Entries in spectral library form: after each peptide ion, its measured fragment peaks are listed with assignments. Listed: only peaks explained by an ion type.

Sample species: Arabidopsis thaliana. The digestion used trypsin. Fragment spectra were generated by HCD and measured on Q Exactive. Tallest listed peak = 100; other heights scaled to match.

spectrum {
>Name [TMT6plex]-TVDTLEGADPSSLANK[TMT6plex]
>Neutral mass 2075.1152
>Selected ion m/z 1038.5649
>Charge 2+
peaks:
945.553 100 = y7
1131.574 61 = b9
545.312 52 = b3
230.170 42 = cleaved tag
888.484 22 = b6
646.360 20 = b4
376.275 18 = y1
561.353 18 = y3
331.217 18 = b1
1030.057 17 = p-NH3^2+
759.445 17 = b5
1188.641 16 = y10
490.318 15 = y2
1016.549 14 = b8
1029.554 13 = p-H2O^2+
1060.582 10 = y8
430.284 10 = b2
1317.675 9 = y11
761.479 8 = y5
1531.820 6 = y13
928.536 6 = y7-NH3
674.440 6 = y4
1113.550 5 = b9-H2O
402.290 5 = a2
303.222 5 = a1
731.451 5 = a5
988.543 4 = a8
927.534 4 = y7-H2O
1430.757 4 = y12
1646.861 3 = y14
1384.666 3 = b12-H2O
1515.773 3 = b13
1315.658 3 = b11
848.511 3 = y6
1587.801 2 = b14 iso1
1402.671 2 = b12
628.357 2 = b4-H2O
1586.794 2 = b14
1043.543 2 = y8-NH3
618.365 2 = a4
1300.655 2 = y11-NH3
741.433 2 = b5-H2O
}
Match probability: 99%